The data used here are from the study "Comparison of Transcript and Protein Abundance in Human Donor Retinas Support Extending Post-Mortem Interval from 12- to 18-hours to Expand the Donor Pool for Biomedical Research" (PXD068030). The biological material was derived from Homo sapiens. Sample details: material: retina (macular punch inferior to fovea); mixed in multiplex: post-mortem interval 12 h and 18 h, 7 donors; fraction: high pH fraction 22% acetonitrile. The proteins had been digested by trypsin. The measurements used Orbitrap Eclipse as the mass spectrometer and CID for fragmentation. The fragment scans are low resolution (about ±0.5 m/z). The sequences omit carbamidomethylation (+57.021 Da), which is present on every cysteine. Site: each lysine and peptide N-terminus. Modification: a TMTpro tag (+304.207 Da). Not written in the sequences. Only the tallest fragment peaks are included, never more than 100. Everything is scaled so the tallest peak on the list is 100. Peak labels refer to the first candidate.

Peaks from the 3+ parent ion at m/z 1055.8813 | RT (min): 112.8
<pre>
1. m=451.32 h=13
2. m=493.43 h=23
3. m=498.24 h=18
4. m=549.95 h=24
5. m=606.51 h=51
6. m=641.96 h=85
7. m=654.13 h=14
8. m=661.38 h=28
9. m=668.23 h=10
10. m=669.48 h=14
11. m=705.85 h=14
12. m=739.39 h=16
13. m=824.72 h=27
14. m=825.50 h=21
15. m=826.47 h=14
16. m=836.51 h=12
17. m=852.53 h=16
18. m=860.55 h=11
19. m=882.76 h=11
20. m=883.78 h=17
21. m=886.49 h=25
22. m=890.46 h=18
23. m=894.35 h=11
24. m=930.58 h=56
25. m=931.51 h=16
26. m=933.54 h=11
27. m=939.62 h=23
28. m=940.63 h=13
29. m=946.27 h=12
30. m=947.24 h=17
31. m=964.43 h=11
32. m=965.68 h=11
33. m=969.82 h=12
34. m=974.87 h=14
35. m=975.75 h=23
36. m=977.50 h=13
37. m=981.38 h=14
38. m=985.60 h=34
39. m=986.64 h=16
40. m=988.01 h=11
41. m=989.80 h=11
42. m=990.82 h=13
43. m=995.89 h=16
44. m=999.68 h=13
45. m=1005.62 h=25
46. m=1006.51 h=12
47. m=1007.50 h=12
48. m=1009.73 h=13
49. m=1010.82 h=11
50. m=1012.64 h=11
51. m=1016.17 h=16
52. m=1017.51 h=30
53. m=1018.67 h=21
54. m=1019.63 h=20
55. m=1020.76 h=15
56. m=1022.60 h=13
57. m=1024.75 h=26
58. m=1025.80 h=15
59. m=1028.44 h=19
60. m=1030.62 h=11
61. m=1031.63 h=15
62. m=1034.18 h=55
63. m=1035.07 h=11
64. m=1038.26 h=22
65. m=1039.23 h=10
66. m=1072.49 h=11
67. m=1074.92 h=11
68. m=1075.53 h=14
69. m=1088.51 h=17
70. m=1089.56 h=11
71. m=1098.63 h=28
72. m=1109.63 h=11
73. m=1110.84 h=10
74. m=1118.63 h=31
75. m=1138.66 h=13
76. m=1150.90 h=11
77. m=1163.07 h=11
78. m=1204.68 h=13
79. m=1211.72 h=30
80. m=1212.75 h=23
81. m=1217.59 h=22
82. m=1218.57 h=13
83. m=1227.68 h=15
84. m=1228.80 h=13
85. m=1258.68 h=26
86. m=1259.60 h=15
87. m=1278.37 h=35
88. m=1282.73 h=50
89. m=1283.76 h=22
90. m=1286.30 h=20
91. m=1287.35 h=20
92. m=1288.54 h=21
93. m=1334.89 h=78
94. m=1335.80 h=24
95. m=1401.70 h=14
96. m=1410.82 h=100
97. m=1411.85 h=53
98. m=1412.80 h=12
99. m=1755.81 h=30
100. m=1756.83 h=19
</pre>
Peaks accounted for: 1410.82 -> b(11) | 641.96 -> b(10)²⁺ | 1334.89 -> b(24)²⁺ | 930.58 -> b(16)-H2O²⁺ or y(8) | 1411.85 -> b(11) 13C | 606.51 -> b(9)²⁺ | 1282.73 -> b(10) | 1278.37 -> b(23)²⁺ | 985.60 -> b(7) | 1118.63 -> b(20)²⁺ | 1017.51 -> y(9) | 1211.72 -> b(9) | 1755.81 -> y(17) | 661.38 -> b(3) | 1098.63 -> b(8) | 886.49 -> b(6) | 1212.75 -> b(9) 13C | 939.62 -> b(16)²⁺ | 1217.59 -> y(11) | 1283.76 -> b(10) 13C | 1288.54 -> y(12) | 1018.67 -> y(9) 13C | 1756.83 -> y(17) 13C | 498.24 -> y(4) | 1088.51 -> y(10) | 986.64 -> b(7) 13C | 1401.70 -> y(13) | 1204.68 -> b(22)²⁺ | 1218.57 -> y(11) 13C | 1089.56 -> y(10) 13C | 1109.63 -> b(20)-H2O²⁺
ID: VQEPGAVLLAQPGEALAEASGDFISTQY [0.99]
Chemical formula: C135[13C]7H222N32[15N]2O47; Theoretical neutral mass: 3164.6202 Da; Share of listed intensity explained: 48%; Bond coverage: 16 of 27; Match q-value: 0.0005; Source protein: Telomeric repeat-binding factor 2-interacting protein 1 (TERF2IP, Q9NYB0); Taxon: Homo sapiens; Termini: one end was not made by the enzyme